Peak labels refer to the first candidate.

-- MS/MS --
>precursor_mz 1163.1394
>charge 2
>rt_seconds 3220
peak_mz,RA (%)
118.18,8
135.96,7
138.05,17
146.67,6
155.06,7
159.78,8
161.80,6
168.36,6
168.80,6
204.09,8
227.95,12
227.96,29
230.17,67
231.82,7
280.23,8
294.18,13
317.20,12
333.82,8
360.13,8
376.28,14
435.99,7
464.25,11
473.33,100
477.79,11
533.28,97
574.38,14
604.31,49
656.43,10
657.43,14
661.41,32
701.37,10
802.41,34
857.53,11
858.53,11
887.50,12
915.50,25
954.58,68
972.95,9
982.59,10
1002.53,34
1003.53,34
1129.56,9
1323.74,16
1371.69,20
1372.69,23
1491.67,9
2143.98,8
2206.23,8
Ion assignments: y1 376.28 | y2 473.33 | y3 574.38 | y4 661.41 | y6 857.53 | y7 954.58 | y11 1323.74 | b1 317.20 | b3 533.28 | b4 604.31 | b5 701.37 | b6 802.41 | b7 915.50 | b8 1002.53 | b12 1371.69 | a7 887.50 | internal-PPV 294.18 | cleaved tag 230.17 | y6 13C 858.53 | b8 13C 1003.53 | b12 13C 1372.69
Hits:
- (tmt)-STDAPTLSPASNPPVSTPK(tmt) (prob. 0.99)
PTMs: a TMT 6/10/11-plex tag on the N-terminus and a TMT 6/10/11-plex tag on K19
Elemental formula: C96[13C]8H171N23[15N]2O34
Calculated monoisotopic mass: 2324.2629 Da
Precursor mass error: +0.6 ppm
Explained intensity: 73%
Backbone bonds with an ion: 13 of 18
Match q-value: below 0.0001
Measured neutral mass: 2324.264 Da
Order taken from the database: T2-D3, P9-N12, P14-V15

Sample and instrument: This sample is of Drosophila melanogaster origin. Sample conditions: material: embryos; time: 18-24 h after egg laying; extract: anti-HA immunoprecipitation; mixed conditions: BRWD3-HA IP and Oregon-R control IP, 3 replicates each. Proteins were digested with trypsin. Which instrument and fragmentation? Orbitrap Fusion and HCD.